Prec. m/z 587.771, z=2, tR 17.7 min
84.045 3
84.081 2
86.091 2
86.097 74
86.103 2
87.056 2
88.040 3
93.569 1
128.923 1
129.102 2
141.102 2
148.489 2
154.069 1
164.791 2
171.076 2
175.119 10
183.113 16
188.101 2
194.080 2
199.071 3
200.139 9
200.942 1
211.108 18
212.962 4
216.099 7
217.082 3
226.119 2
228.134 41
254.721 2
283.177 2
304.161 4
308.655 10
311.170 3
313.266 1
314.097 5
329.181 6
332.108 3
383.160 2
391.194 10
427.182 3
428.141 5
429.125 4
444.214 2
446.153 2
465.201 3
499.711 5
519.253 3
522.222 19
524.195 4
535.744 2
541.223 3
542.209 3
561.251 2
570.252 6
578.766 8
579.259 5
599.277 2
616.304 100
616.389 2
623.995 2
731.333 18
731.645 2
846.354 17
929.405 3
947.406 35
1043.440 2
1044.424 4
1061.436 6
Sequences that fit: {"LNTDDPQSER": "99%"}
Elemental formula: C46H75N15O21
Theoretical neutral mass: 1173.5262 Da
Cleavages seen: 9 of 9
Source protein: Dehydrogenase/reductase SDR family member 12 (DHRS12, A6QP05)
Species: Bos taurus
Annotation:
84.045: immonium E-H2O
86.097: immonium L/I
87.056: immonium N
88.040: immonium D
175.119: y1
188.101: internal NT-CO
199.071: internal TD-H2O
200.139: a2
211.108: b2-NH3
216.099: internal NT
217.082: internal TD
226.119: internal PQ
228.134: b2
304.161: y2
308.655: y5(2+)
311.170: b3-H2O
314.097: internal TDD-H2O
329.181: b3
332.108: internal TDD
391.194: y3
427.182: b4-NH3
444.214: b4
446.153: internal NTDD
465.201: y8-H2O(2+)
519.253: y4
522.222: y9-H2O(2+)
541.223: b5-H2O
542.209: b5-NH3
578.766: p-H2O(2+)
579.259: p-NH3(2+)
599.277: y5-NH3
616.304: y5
731.333: y6
846.354: y7
929.405: y8-H2O
947.406: y8
1043.440: y9-H2O
1044.424: y9-NH3
1061.436: y9

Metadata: In terms of species, the sample is from Bos taurus. Recorded for this sample: strain: German Holstein; material: kidney cortex and medulla; medium: total mixed ration, 15% crude protein. Digestion enzyme: trypsin. The instrument in this experiment was Q Exactive HF.